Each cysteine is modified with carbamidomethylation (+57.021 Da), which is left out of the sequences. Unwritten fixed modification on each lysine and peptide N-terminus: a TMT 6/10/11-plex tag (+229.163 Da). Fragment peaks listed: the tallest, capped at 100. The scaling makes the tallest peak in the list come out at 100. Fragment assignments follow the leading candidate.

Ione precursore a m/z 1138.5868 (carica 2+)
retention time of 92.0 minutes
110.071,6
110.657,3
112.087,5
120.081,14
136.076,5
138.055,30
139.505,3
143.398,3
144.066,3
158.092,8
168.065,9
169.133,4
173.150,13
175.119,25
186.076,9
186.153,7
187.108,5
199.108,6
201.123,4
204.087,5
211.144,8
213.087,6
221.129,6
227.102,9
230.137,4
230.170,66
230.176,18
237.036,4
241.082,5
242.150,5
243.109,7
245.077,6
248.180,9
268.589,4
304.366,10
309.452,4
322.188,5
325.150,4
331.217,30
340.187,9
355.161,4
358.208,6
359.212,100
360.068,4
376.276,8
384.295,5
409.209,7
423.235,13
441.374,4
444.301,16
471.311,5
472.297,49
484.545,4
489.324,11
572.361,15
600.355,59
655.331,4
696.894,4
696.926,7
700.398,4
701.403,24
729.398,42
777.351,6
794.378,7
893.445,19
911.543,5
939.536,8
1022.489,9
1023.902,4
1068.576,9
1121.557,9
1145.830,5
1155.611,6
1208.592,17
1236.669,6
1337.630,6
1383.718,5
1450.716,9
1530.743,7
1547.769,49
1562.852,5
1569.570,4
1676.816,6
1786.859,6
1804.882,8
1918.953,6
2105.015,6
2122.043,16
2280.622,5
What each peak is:
112.087 → imm(R-NH3)
120.081 → imm(F)
158.092 → y1-NH3
175.119 → y1
187.108 → int SV
199.108 → int EP-CO
211.144 → int PL
227.102 → int EP
230.170 → intact tag
242.150 → int IQ
243.109 → int NQ
322.188 → y2
331.217 → a1
340.187 → int EPL
355.161 → int QEP
359.212 → b1
423.235 → y3
444.301 → a2
472.297 → b2
572.361 → a3
600.355 → b3
655.331 → int PLESVE
701.403 → a4
729.398 → b4
777.351 → y6-NH3
794.378 → y6
893.445 → y7
911.543 → a6
939.536 → b6
1022.489 → y8
1068.576 → b7
1121.557 → y9
1155.611 → b8
1208.592 → y10
1236.669 → b9-H2O
1337.630 → y11
1383.718 → b10
1450.716 → y12
1530.743 → y13-NH3
1547.769 → y13
1676.816 → y14
1786.859 → y15-H2O
1804.882 → y15
Proposed peptide: EIQEPLESVEVNQETFR
Confidence: almost certain, 99%
Also possible: none found
Calculated monoisotopic mass: 2275.1535 Da; Precursor mass error: +2.4 ppm; Protein: Nestin (NES, P48681); Protein's organism: Homo sapiens; Neutral mass: 2275.159 Da

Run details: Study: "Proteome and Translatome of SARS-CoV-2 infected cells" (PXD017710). Organism(s): Homo sapiens. Conditions of this sample: run type: fraction series; material: cells; fraction: 1. The protease here was trypsin. MS2 spectra: HCD, acquired on Q Exactive HF.